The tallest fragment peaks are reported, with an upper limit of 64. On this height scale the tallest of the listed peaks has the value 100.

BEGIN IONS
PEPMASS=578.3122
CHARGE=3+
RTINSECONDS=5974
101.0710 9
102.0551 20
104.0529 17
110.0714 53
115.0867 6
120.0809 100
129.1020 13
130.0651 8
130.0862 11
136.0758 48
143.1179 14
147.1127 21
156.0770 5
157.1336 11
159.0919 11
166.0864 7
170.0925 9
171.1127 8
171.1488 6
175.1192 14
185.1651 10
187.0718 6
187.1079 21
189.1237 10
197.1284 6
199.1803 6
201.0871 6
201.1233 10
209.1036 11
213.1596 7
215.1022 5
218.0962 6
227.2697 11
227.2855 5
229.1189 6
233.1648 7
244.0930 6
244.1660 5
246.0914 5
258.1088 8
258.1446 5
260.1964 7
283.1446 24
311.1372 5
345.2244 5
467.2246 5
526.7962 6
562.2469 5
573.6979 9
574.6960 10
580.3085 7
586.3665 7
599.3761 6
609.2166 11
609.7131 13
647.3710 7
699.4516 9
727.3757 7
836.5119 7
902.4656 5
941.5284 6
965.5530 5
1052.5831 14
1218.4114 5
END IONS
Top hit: FYEGAISEHLQIGIR, fairly confident, 90%
Elemental formula: C79H121N21O23; Monoisotopic mass: 1731.8944 Da; Intensity explained: 52%; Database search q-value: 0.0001; Precursor neutral mass: 1731.915 Da; Order not fixed by the main ion series: F1-Y2, G4-I6, Q11-I12, G13-I14
Peaks accounted for:
  101.0710 imm Q
  102.0551 imm E
  110.0714 imm H
  120.0809 imm F
  136.0758 imm Y
  143.1179 internal IG-CO
  171.1127 internal IG
  175.1192 y1
  187.0718 internal EG
  201.1233 internal IS
  258.1088 internal EGA
  283.1446 a2
  311.1372 b2
  345.2244 y3
  467.2246 internal ISEH
  526.7962 y9 2+
  586.3665 y5
  647.3710 y12 2+
  699.4516 y6
  836.5119 y7
  965.5530 y8
  1052.5831 y9

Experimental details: The digestion used trypsin. Fragmentation was done with HCD.